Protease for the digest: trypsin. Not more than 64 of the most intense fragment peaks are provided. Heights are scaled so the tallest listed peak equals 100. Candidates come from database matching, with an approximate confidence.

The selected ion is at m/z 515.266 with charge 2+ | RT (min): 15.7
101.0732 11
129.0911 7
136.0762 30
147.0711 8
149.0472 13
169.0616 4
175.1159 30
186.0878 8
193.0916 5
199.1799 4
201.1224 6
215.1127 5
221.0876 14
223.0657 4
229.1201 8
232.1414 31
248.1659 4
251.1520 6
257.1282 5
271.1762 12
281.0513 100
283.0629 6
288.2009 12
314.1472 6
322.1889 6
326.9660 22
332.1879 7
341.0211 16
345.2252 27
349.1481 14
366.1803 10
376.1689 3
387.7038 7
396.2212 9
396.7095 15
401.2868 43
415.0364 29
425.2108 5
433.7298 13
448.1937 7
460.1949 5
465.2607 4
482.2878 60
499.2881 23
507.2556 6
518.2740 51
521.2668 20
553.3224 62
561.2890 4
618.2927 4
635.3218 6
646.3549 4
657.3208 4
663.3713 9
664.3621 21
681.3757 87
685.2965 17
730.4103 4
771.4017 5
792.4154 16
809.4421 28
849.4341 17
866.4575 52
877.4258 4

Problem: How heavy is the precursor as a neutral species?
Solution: It is 1028.517 Da, since (m/z − 1.00728) × 2 gives that value.

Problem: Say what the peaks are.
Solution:
136.0762: immonium Y
175.1159: y(1)
186.0878: internal GQ
215.1127: y(2)-17
232.1414: y(2)
251.1520: internal HI
314.1472: internal GQQ
322.1889: internal AHI
345.2252: y(3)
349.1481: b(3)
396.7095: y(7)-17^2
433.7298: y(8)^2
465.2607: y(4)-17
482.2878: y(4)
553.3224: y(5)
664.3621: y(6)-17
681.3757: y(6)
685.2965: b(6)
792.4154: y(7)-17
809.4421: y(7)
849.4341: y(8)-17
866.4575: y(8)

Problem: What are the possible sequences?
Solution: YGQQAHIGR - 90%